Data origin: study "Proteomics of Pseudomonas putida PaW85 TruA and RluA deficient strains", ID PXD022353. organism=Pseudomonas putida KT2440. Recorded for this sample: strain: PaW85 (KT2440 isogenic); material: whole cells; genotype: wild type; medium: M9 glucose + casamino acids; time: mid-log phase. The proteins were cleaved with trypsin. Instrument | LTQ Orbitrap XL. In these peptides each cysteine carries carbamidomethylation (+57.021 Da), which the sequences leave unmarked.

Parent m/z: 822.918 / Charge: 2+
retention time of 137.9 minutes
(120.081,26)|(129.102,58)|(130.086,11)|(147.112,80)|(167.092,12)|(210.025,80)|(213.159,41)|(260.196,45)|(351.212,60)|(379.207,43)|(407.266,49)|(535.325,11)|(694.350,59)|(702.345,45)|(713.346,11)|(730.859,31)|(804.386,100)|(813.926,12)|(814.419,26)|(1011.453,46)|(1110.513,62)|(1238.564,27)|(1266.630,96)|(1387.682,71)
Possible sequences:
- ALGHGMQCGVVQFIK - near certain
PTMs: only the fixed ones; Formula: C72H117N21O19S2; Calculated monoisotopic mass: 1643.8276 Da; Matched intensity: 63%; Bonds covered: 8 of 14; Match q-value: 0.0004; From protein: Corrinoid adenosyltransferase (cobO, Q88MA2); Protein positions: 57-71; Protein's organism: Pseudomonas putida; Neutral mass: 1643.821 Da
What each peak is:
(120.081,26) [imm F]|(129.102,58) [y1-H2O+]|(130.086,11) [y1-NH3+]|(147.112,80) [y1+]|(167.092,12) [none]|(210.025,80) [none]|(213.159,41) [none]|(260.196,45) [y2+]|(351.212,60) [a4+]|(379.207,43) [b4+]|(407.266,49) [y3+]|(535.325,11) [y4+]|(694.350,59) [none]|(702.345,45) [y12++]|(713.346,11) [none]|(730.859,31) [y13++]|(804.386,100) [none]|(813.926,12) [none]|(814.419,26) [none]|(1011.453,46) [b10+]|(1110.513,62) [b11+]|(1238.564,27) [b12+]|(1266.630,96) [y11+]|(1387.682,71) [none]